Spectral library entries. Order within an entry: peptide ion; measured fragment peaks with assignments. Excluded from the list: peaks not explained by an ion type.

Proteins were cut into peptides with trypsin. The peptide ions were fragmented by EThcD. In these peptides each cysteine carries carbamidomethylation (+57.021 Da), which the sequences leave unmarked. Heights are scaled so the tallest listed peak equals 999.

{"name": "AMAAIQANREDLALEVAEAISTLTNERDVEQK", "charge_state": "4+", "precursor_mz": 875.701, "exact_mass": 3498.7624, "moz": [401.177, 602.289, 666.840, 678.340, 734.883, 766.901, 788.407, 794.408, 848.937, 858.929, 866.938, 871.196, 871.447, 871.694, 884.456, 902.456, 951.989, 952.493, 1016.513, 1073.553, 1094.560, 1124.236, 1138.242, 1214.613, 1357.187, 1414.210, 1449.731, 1450.246, 1513.751, 1557.294, 1621.821, 1913.965, 1914.967], "i": [159, 174, 154, 209, 173, 241, 180, 644, 258, 311, 244, 282, 309, 350, 277, 257, 217, 382, 239, 390, 999, 207, 488, 198, 175, 176, 163, 367, 145, 207, 187, 243, 312], "assignment": ["int RED", "z5", "y11(2+)", "b13(2+)", "b14(2+)", "y13(2+)", "c8", "z14(2+)", "b16(2+)", "z15(2+)", "y15(2+)", "precursor-18(4+)", "precursor-17(4+)", "precursor-17(4+) M+1", "b17(2+)", "y16(2+)", "y17(2+)", "y17(2+) M+1", "y18(2+)", "c10", "z30(3+)", "c31(3+)", "z31(3+)", "z22(2+)", "z24(2+)", "z25(2+)", "z26(2+)", "c27(2+)", "z27(2+)", "c29(2+)", "c30(2+)", "c18", "c18 M+1"]}
ID confidence: very high